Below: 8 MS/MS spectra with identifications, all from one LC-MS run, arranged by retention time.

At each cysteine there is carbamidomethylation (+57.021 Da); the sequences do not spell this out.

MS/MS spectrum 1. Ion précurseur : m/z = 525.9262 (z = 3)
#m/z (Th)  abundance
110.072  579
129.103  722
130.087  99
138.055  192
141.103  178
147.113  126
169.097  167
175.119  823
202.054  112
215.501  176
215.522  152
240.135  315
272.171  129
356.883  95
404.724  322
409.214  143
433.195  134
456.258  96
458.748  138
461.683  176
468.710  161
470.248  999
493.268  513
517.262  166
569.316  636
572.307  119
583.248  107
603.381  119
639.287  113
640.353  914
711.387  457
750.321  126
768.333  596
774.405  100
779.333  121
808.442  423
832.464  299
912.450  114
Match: GQHTASGEPAAVSAHR, probability 90%
Bonds covered: 7 of 15
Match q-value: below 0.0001
What each peak is: 470.248 is y4, 640.353 is y6, 175.119 is y1, 569.316 is y5, 768.333 is b8, 110.072 is imm. H, 711.387 is y7, 808.442 is y8, 404.724 is y8++, 240.135 is int. PAA, 141.103 is int. PA-CO, 169.097 is int. PA, 468.710 is b10++, 433.195 is b9++, 750.321 is b8-H2O, 639.287 is b7

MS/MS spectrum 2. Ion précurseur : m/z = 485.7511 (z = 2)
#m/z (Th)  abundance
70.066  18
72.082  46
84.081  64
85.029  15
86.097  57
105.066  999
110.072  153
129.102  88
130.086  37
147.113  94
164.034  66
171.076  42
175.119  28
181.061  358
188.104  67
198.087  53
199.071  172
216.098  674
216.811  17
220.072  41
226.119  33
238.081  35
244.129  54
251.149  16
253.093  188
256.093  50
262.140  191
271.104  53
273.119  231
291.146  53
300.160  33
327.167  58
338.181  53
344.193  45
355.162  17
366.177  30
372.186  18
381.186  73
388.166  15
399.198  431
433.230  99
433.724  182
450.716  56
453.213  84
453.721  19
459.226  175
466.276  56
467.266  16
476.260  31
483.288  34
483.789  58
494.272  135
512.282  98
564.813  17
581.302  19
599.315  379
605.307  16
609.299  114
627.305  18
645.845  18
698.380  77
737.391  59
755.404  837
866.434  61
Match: SQGVSIHDK, probability 99%
Bonds covered: 7 of 8
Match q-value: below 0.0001
What each peak is: 755.404 is y7, 216.098 is b2, 399.198 is y3, 599.315 is y5, 273.119 is b3, 262.140 is y2, 253.093 is int. HD, 433.724 is y8-NH3++, 199.071 is b2-NH3, 110.072 is imm. H, 494.272 is y4-H2O, 433.230 is y8-H2O++, 512.282 is y4, 147.113 is y1, 129.102 is y1-H2O, 453.213 is int. SIHD, 698.380 is y6, 381.186 is y3-H2O, 188.104 is a2, 84.081 is imm. K-NH3, 866.434 is y8-NH3, 737.391 is y7-H2O, 86.097 is imm. L/I, 244.129 is y2-H2O, 338.181 is int. SIH, 198.087 is b2-H2O, 256.093 is b3-NH3, 72.082 is imm. V, 344.193 is a4, 130.086 is y1-NH3, 300.160 is y5++, 366.177 is int. IHD, 581.302 is y5-H2O, 372.186 is b4, 355.162 is b4-NH3, 251.149 is int. IH

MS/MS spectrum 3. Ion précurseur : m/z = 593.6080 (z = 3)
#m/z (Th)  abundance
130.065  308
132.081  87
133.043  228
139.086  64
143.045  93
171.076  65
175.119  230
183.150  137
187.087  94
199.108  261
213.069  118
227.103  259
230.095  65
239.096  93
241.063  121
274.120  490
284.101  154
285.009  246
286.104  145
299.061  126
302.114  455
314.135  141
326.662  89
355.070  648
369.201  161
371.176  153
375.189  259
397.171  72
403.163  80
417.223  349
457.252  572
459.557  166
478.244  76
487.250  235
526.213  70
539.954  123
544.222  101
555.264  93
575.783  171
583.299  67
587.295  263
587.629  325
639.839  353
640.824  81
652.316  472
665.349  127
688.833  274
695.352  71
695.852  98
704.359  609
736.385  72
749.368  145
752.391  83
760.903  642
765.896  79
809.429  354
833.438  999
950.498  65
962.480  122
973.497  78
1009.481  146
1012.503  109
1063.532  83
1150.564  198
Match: DWTPESTEPAAHPNAR, probability 99%
Bonds covered: 10 of 15
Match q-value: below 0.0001
What each peak is: 833.438 is y8, 457.252 is y4, 274.120 is a2, 302.114 is b2, 417.223 is y8++, 688.833 is y13++, 175.119 is y1, 1150.564 is y11, 575.783 is y11++, 459.557 is y13+++, 284.101 is b2-H2O, 314.135 is int. PES, 665.349 is y6, 962.480 is y9, 544.222 is int. PESTE, 1063.532 is y10, 403.163 is b3, 736.385 is y7
Another precursor seems to contribute: CPIEIRPYPPGEHGR [z=3] - 369.201 is y3, 371.176 is b3, 555.264 is y5, 652.316 is y6, 749.368 is y7, 1009.481 is y9

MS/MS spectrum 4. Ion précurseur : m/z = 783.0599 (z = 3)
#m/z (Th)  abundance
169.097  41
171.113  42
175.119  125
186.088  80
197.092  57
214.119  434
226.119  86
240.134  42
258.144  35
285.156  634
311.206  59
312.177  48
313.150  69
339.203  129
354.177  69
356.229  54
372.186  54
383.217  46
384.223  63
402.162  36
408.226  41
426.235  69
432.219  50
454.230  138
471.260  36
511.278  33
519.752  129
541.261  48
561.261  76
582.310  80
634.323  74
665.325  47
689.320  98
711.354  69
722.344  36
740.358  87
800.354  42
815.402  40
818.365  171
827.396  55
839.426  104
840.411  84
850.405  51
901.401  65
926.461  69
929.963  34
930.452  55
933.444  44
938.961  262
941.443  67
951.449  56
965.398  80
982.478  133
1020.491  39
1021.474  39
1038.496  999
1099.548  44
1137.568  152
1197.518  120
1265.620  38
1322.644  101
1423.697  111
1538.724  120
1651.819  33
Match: VNAVSPGAIDTGQVPTEEAQAHR, probability 99%
Bonds covered: 18 of 22
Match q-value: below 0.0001
What each peak is: 1038.496 is y9, 285.156 is b3, 214.119 is b2, 938.961 is y18++, 1137.568 is y10, 454.230 is b5-NH3, 982.478 is y19++, 519.752 is y9++, 339.203 is int. PGAI, 175.119 is y1, 1538.724 is y14, 1423.697 is y13, 1322.644 is y12, 226.119 is int. PGA, 582.310 is y5, 186.088 is int. NA, 711.354 is y6, 426.235 is int. QVPT, 313.150 is int. SPGA, 941.443 is y8, 384.223 is b4, 197.092 is b2-NH3, 930.452 is y18-NH3++, 372.186 is int. NAVS, 356.229 is a4, 312.177 is y2, 383.217 is y3, 240.134 is int. AVS-H2O, 171.113 is int. AV, 1021.474 is y9-NH3, 1020.491 is y9-H2O, 1265.620 is y11, 402.162 is int. DTGQ, 471.260 is b5, 258.144 is int. AVS, 929.963 is y18-H2O++, 511.278 is y4, 1651.819 is y15

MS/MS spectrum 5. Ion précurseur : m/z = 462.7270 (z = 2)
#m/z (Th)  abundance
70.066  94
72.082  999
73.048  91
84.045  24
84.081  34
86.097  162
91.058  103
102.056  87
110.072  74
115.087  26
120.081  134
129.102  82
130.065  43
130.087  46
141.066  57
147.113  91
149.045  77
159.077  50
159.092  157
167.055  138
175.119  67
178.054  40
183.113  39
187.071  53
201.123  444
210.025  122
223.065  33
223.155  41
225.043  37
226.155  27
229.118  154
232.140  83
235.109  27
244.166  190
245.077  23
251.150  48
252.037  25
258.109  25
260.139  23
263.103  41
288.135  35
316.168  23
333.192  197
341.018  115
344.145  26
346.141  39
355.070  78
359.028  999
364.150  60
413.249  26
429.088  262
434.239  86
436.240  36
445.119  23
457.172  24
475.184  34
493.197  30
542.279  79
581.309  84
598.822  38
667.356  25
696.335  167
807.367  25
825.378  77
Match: VEDFTWK, probability 99%
Bonds covered: 6 of 6
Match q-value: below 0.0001
What each peak is: 72.082 is imm. V, 201.123 is a2, 333.192 is y2, 696.335 is y5, 159.092 is imm. W, 229.118 is b2, 120.081 is imm. F, 147.113 is y1, 102.056 is imm. E, 434.239 is y3, 581.309 is y4, 129.102 is y1-H2O, 825.378 is y6, 364.150 is int. DFT, 130.087 is y1-NH3, 263.103 is int. DF, 346.141 is int. DFT-H2O, 288.135 is int. TW, 84.081 is imm. K-NH3, 235.109 is int. DF-CO, 344.145 is b3, 807.367 is y6-H2O, 84.045 is imm. E-H2O, 245.077 is int. ED, 316.168 is y2-NH3, 260.139 is int. TW-CO

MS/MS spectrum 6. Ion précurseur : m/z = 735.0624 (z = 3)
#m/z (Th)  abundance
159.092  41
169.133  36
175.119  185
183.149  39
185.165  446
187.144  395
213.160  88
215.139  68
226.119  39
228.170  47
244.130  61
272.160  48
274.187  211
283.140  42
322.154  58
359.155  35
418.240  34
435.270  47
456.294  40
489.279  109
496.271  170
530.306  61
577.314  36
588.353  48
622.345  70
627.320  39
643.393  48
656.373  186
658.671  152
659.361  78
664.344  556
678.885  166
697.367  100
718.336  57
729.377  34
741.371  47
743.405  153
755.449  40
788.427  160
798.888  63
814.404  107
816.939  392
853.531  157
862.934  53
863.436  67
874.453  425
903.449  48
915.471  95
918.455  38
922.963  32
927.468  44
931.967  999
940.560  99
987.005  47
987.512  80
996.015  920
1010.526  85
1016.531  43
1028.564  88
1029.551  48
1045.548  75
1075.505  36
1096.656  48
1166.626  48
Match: LVKDDFEIARLDEAVAATAR, probability 99%
Bonds covered: 15 of 19
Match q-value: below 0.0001
What each peak is: 931.967 is y17++, 996.015 is y18++, 664.344 is y18+++, 185.165 is a2, 874.453 is y16++, 816.939 is y15++, 175.119 is y1, 678.885 is y13++, 788.427 is y8, 743.405 is y14++, 489.279 is y5, 697.367 is y19+++, 213.160 is b2, 987.512 is y18-H2O++ M+1, 1045.548 is y19++, 622.345 is y12++, 244.130 is int. KD, 588.353 is y6, 903.449 is y9, 228.170 is int. VK, 987.005 is y18-H2O++, 1016.531 is y10, 359.155 is int. KDD, 418.240 is y4, 922.963 is y17-H2O++

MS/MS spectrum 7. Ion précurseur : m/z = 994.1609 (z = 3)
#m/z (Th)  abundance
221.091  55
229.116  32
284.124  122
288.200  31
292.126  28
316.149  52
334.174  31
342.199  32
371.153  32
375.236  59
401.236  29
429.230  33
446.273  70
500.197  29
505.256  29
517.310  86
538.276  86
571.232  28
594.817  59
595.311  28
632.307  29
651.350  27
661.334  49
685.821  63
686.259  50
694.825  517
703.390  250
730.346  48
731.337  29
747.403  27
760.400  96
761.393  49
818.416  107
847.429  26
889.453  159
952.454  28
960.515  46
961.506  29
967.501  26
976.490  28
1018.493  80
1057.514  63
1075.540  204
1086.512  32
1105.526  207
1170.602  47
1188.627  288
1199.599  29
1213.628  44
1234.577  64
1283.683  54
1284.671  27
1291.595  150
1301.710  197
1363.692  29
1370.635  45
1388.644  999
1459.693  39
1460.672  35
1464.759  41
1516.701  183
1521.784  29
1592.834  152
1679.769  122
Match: KAGFEQVSLDLIYGAPGESEADWAASLR, probability 99%
Bonds covered: 21 of 27
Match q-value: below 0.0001
What each peak is: 1388.644 is y13, 694.825 is y13++, 1188.627 is b11, 703.390 is y6, 1105.526 is y10, 1075.540 is b10, 1301.710 is b12, 1516.701 is y15, 889.453 is y8, 1592.834 is b15, 1291.595 is y12, 1679.769 is y16, 284.124 is int. PGE, 818.416 is y7, 760.400 is b7, 538.276 is b10++, 517.310 is y5, 1018.493 is y9, 446.273 is y4, 1234.577 is y11, 685.821 is y13-H2O++, 375.236 is y3, 594.817 is b11++, 221.091 is int. YG, 316.149 is int. SLD, 761.393 is b14++, 661.334 is b6, 730.346 is y14++, 1170.602 is b11-H2O, 960.515 is b9, 1370.635 is y13-H2O, 1464.759 is b13, 1459.693 is y14, 229.116 is int. LD, 288.200 is y2, 334.174 is int. IYG, 1521.784 is b14, 500.197 is int. PGESE, 571.232 is int. PGESEA, 1284.671 is b12-NH3, 847.429 is b8

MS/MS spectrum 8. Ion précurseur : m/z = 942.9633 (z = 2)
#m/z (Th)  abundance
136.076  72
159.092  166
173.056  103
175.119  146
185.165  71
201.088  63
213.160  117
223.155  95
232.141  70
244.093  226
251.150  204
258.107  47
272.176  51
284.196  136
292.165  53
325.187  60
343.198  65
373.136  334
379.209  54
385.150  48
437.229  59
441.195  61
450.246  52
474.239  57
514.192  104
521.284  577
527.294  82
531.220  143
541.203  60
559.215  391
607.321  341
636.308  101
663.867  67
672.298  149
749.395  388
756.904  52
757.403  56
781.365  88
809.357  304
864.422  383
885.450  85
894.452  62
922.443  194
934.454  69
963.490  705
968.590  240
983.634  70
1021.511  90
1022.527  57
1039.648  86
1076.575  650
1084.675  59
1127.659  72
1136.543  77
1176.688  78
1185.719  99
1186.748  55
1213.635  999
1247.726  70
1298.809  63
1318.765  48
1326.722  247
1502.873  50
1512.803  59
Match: DGAEWIHLVDLDAAFGR, probability 99%
Bonds covered: 16 of 16
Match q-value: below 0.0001
What each peak is: 1213.635 is y11, 963.490 is y9, 1076.575 is y10, 521.284 is y5, 559.215 is b5, 749.395 is y7, 864.422 is y8, 607.321 is y11++, 373.136 is b4, 809.357 is b7, 1326.722 is y12, 244.093 is b3, 251.150 is int. IH, 922.443 is b8, 159.092 is imm. W, 672.298 is b6, 175.119 is y1, 531.220 is a5, 213.160 is int. LV, 173.056 is b2, 636.308 is y6, 223.155 is int. IH-CO, 1021.511 is b9, 781.365 is a7, 885.450 is y16++, 1136.543 is b10, 185.165 is int. LV-CO, 232.141 is y2, 934.454 is p-NH3++, 663.867 is y12++, 201.088 is int. AE, 894.452 is a8, 541.203 is b5-H2O, 437.229 is int. WIH, 1512.803 is y13, 757.403 is y13++ M+1, 379.209 is y3, 756.904 is y13++, 450.246 is y4, 258.107 is int. GAE

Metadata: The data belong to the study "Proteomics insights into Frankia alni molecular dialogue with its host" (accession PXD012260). This sample is of Frankia alni ACN14a origin. Conditions of this sample: strain: ACN14a. The peptides result from digestion with trypsin. Tandem mass spectra were obtained on Q Exactive.